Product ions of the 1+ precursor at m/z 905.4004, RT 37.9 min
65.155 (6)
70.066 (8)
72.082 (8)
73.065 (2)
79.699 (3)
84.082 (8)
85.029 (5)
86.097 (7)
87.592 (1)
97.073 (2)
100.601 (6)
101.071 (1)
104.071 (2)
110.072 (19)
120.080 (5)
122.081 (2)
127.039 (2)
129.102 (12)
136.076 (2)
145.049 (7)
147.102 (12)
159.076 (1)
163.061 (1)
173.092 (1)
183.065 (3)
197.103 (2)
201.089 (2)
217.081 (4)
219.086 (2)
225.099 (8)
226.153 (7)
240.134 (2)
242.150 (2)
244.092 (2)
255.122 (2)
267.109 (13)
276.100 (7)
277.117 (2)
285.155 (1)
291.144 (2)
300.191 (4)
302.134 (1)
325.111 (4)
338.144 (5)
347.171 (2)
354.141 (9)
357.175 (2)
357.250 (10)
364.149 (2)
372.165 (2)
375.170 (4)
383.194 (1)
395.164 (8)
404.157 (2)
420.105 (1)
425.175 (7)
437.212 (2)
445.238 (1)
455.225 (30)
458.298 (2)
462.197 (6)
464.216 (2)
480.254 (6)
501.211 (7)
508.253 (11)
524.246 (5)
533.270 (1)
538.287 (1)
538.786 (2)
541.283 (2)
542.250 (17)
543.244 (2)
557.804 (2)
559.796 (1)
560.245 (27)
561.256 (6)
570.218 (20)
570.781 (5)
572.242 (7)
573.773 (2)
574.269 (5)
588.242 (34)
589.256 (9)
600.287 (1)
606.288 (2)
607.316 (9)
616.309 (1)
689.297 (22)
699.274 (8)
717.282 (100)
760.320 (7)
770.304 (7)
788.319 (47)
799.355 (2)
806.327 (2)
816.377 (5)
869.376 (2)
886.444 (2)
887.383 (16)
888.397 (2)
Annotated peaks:
y4	455.225
y5	542.250
b2	217.081
b3	364.149
b5	588.242
b6	717.282
b7	788.319
y4-18	437.212
y5-18	524.246
b6-18	699.274
b7-18	770.304
a5	560.245
a7	760.320
prec-18	887.383
int. EA-28	173.092
int. SH-28	197.103
int. EA	201.089
int. SH	225.099
int. HE	267.109
int. EF	277.117
int. HEA	338.144
int. SHE	354.141
int. FSH	372.165
int. SHEA	425.175
int. EFSH	501.211
imm. V	72.082
imm. H	110.072
imm. F	120.080
Ranked matches:
  SEFSHEAV 0.99
PTMs: none
Elemental formula: C39H56N10O15
Precursor error: +0.5 ppm
Share of listed intensity explained: 57%
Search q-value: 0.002
Precursor neutral mass: 904.393 Da
Residues whose order the peaks leave open: S1-E2

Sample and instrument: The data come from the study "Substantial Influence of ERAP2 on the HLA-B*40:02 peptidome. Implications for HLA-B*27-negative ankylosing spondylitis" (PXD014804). Species sampled: Homo sapiens. The sample: strain: HMy2.C1R transfected with HLA-B*40:02; material: B lymphoblastoid cells; extract: HLA class I-bound peptides (W6/32 immunoaffinity, acid elution). The workflow contained no protease digestion step. Measured on Q Exactive (HCD).